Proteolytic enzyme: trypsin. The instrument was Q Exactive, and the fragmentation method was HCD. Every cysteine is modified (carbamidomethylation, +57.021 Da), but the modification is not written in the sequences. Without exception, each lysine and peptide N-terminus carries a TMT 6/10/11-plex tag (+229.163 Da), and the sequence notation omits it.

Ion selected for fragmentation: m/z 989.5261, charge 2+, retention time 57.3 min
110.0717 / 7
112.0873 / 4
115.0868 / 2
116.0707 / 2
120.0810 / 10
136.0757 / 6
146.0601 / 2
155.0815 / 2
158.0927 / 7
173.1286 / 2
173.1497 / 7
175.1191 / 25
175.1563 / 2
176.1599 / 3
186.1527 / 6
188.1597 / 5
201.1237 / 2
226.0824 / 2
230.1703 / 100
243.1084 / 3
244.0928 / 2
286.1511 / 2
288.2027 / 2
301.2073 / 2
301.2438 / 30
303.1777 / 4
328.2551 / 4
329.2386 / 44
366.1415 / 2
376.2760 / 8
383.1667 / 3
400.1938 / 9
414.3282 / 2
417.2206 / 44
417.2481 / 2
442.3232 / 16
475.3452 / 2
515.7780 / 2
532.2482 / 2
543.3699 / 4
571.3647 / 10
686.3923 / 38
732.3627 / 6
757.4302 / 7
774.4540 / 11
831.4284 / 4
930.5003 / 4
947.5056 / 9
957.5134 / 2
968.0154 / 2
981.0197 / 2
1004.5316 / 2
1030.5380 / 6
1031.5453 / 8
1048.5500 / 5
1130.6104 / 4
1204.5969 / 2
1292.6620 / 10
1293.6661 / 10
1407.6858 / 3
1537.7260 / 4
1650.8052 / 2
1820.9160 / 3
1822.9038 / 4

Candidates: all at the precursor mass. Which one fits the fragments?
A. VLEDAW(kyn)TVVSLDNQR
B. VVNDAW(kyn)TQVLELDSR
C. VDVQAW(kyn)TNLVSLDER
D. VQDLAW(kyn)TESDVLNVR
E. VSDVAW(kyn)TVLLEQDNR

VLEDAW(kyn)TVVSLDNQR, listed as A.

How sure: high
Fragment ions: Imm-R-NH3 (112.09), y1-NH3 (158.09), internal-TV-CO (173.13), y1 (175.12), internal-TV (201.12), intact tag (230.17), internal-NQ (243.11), y2-NH3 (286.15), a1 (301.24), y2 (303.18), b1 (329.24), y3-NH3 (400.19), a2 (414.33), y3 (417.22), b2 (442.32), y4 (532.25), a3 (543.37), b3 (571.36), b4 (686.39), y6 (732.36), b5 (757.43), y7 (831.43), y8 (930.50), b6 (947.51), parent-NH3^2+ (981.02), b7-H2O (1030.54), y9 (1031.55), b7 (1048.55), y10-NH3 (1204.60), y11 (1292.66), y11 M+1 (1293.67), y12 (1407.69)